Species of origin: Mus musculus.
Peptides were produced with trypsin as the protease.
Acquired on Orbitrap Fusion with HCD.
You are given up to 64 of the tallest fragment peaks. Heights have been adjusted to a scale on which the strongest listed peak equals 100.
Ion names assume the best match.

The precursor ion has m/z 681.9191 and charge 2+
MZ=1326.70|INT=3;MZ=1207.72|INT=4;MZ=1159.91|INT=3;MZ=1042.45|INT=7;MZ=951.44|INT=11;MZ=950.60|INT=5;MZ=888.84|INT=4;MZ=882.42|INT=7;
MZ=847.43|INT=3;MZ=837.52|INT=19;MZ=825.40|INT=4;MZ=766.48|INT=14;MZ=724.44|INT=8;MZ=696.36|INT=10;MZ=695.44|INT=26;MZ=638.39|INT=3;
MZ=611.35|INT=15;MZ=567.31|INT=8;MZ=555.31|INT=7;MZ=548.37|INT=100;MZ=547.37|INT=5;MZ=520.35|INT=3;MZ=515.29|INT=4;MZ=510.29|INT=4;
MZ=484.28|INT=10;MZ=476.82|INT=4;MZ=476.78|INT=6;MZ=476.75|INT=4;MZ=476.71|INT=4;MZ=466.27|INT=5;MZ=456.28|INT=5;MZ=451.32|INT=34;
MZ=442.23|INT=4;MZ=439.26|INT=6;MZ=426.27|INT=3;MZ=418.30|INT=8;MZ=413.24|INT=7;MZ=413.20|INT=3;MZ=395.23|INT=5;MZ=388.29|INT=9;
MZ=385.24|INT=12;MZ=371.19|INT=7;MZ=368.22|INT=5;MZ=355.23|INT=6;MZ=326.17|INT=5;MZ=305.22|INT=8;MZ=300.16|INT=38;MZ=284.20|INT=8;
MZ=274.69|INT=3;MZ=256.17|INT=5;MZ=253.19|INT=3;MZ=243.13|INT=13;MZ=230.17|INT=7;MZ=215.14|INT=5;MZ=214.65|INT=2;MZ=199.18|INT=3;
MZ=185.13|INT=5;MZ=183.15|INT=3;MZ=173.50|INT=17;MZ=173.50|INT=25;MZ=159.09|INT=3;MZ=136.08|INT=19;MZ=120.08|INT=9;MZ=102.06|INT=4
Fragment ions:
m/z 451.32: y1+ +K(+304.21)
m/z 548.37: y2+ +P
m/z 695.44: y3+ +F
m/z 766.48: y4+ +A
m/z 837.52: y5+ +A
m/z 950.60: y6+ +L
m/z 243.13: b2+ +IE
m/z 300.16: b3+ +G
m/z 413.24: b4+ +L
m/z 395.23: b4-H2O+
m/z 215.14: a2+
m/z 385.24: a4+
m/z 185.13: internal-LA
m/z 256.17: internal-LAA
m/z 284.20: internal-GLL
m/z 355.23: internal-GLLA
m/z 102.06: imm(E)
m/z 120.08: imm(F)
m/z 305.22: tag ion
First choice: IEGLLAAFPK(+304.21) 99%
Monoisotopic mass: 1361.8243 Da | Error: -0.5 ppm | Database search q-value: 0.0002 | Observed mass: 1361.824 Da | Stretches of unproven order: I1-E2